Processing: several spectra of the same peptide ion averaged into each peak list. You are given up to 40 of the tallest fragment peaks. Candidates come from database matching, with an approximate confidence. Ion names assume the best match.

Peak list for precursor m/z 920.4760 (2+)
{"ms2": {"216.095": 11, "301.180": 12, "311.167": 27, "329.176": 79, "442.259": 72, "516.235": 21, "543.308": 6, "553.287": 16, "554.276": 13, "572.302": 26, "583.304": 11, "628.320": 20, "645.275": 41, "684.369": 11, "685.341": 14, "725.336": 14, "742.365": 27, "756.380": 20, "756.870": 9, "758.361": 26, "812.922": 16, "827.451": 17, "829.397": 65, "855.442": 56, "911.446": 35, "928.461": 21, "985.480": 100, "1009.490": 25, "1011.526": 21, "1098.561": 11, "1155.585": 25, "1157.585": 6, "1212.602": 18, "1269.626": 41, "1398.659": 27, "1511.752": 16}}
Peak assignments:
216.10  b2+
301.18  a3+
311.17  b3-H2O+
329.18  b3+
442.26  b4+
516.24  y5+
553.29  b5-H2O+
554.28  b5-NH3+
628.32  b6+
645.28  y6+
685.34  b7+
725.34  b8-NH3+
742.37  b8+
756.38  y16++
756.87  y16++ 13C
758.36  y7+
812.92  y17++
827.45  a9+
829.40  y8+
855.44  b9+
911.45  precursor-H2O++
928.46  y9+
985.48  y10+
1011.53  b11+
1098.56  y11+
1155.59  y12+
1212.60  y13+
1269.63  y14+
1398.66  y15+
1511.75  y16+
Top candidate: NTLIEGGGIGVAIETATSH
Confidence: 0.99
Could also be: n/a
Modified residues: none; Matched intensity: 91%; Backbone bonds with an ion: 13 of 18; Order taken from the database: N1-T2, T15-H19

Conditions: The biological source of the sample is Zea mays. Which fragmentation method? CID.